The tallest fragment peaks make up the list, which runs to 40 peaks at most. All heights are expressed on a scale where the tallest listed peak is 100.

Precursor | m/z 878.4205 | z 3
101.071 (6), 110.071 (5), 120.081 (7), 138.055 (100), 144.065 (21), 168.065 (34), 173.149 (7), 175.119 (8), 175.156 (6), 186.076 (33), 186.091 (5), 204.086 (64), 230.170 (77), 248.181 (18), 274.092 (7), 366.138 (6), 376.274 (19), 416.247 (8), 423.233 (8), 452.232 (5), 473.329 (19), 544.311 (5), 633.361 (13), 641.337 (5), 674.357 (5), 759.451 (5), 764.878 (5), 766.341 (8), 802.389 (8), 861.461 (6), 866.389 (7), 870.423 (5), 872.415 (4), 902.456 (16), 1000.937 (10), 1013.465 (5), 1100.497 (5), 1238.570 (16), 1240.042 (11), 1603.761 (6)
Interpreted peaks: y1 +K(tmt) 376.274, y2 +P 473.329, y3 +C(cam) 633.361, y6 +PGD 902.456, b1 +(tmt)-W 416.247, b2 +Q 544.311, b4 +EE 802.389, b13++ 866.389, b16++ +PGD 1000.937, y18-H2O++ 1100.497, parent-H2O+++ 872.415, immonium Q 101.071, tag ion 230.170
Call: (tmt)-WQEETRPGC(cam)GATEPGDC(cam)PK(tmt)
Reliability: 90%
Competing matches: n/a
Calculated mass: 2632.2416 Da
Error: -0.7 ppm
Source protein: Fc gamma binding protein (FCGBP, A0A3Q2I7S8)
Residues: 735-753
Peptide ends: one end was not made by the enzyme
Order not fixed by the main ion series: T5-E13, P14-D16

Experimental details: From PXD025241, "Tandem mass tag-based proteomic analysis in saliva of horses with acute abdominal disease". organism=Equus caballus. Saliva collected by Salivette; acetone precipitation, DTT reduction, iodoacetamide alkylation, trypsin digestion, TMT 6-plex labelling with pooled internal standard; nano-LC (UltiMate 3000 RSLCnano) with Q Exactive Plus MS/MS. Sample conditions: material: saliva; mixed conditions: acute abdominal disease and healthy horses with pooled internal standard. The protein sample was treated with trypsin for digestion. Mass spectrometer used: Q Exactive Plus.